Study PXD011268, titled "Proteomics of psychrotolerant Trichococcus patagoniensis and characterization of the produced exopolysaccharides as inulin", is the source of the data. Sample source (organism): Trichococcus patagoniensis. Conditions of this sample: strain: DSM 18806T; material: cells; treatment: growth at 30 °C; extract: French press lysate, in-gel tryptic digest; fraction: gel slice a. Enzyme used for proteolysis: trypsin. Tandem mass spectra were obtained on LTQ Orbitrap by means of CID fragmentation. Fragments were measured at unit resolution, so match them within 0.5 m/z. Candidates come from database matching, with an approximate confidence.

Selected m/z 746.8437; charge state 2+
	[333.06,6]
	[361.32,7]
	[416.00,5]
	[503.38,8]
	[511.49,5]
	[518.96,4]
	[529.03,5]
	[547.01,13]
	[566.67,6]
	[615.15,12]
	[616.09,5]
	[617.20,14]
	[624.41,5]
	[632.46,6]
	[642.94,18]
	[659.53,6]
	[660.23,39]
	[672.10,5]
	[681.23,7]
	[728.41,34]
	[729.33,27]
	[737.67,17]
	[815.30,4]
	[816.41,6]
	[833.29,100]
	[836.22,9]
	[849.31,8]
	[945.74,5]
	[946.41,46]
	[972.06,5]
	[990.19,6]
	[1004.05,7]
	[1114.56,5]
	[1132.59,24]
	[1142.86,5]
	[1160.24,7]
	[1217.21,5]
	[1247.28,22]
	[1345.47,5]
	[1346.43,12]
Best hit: MNDWLSENGLGEK
Conf.: near certain
Formula: C63H97N17O23S; Monoisotopic mass: 1491.6664 Da; Bonds covered: 9 of 12; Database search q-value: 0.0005; Source protein: Leucine--tRNA ligase (leuS, A0A2T5IKM5); Location: 394-406; Observed mass: 1491.673 Da; Order taken from the database: S6-E7, G9-L10, G11-E12
Matched peaks: y8 at 833.29, y9 at 946.41, b5 at 660.23, y10 at 1132.59, y11 at 1247.28, b5-NH3 at 642.94, precursor-H2O++ at 737.67, y6 at 617.20, b4 at 547.01, b12 at 1346.43, y11-H2O++ at 615.15, y5 at 503.38, b10 at 1160.24, y12++ at 681.23, b8 at 990.19, y8-NH3 at 816.41, y10++ at 566.67, b4-H2O at 529.03, y11++ at 624.41, y10-H2O at 1114.56, y8-H2O at 815.30, a4 at 518.96